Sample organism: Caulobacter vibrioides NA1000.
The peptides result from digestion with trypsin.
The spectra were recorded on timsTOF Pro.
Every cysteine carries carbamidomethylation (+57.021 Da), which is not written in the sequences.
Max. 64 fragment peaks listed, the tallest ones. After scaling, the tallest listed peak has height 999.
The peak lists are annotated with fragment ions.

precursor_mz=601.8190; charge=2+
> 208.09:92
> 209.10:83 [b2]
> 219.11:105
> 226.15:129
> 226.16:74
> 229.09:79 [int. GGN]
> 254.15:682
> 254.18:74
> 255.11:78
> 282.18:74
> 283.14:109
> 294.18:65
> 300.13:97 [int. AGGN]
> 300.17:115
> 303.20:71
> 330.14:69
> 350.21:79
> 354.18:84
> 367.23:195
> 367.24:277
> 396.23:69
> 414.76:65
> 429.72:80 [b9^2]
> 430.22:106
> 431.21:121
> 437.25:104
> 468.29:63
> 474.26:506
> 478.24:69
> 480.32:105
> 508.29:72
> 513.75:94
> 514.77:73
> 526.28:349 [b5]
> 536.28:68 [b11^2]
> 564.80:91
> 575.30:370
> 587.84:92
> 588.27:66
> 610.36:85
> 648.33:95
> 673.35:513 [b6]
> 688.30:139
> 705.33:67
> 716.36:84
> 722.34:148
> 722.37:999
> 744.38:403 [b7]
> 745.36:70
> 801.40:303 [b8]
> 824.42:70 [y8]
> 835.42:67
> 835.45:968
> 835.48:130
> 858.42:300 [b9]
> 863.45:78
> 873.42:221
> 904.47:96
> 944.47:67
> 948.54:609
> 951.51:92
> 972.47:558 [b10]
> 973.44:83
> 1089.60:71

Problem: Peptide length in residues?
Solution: Its length is 12 residues.

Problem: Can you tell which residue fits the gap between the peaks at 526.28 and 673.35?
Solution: The interval measures 147.07 and matches phenylalanine (F), residue mass 147.07.

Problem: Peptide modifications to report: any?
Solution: None to report.

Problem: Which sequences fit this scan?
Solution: HALGFFAGGNVI
Estimated confidence: 0.99

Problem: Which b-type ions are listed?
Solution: b2, b5, b6, b7, b8, b9, b10 and b11.

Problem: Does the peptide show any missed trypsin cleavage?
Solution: No missed cleavages.

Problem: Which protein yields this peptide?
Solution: Beta-barrel porin type 2 (CCNA_00162, A0A0H3C3X1), residues 100 to 111.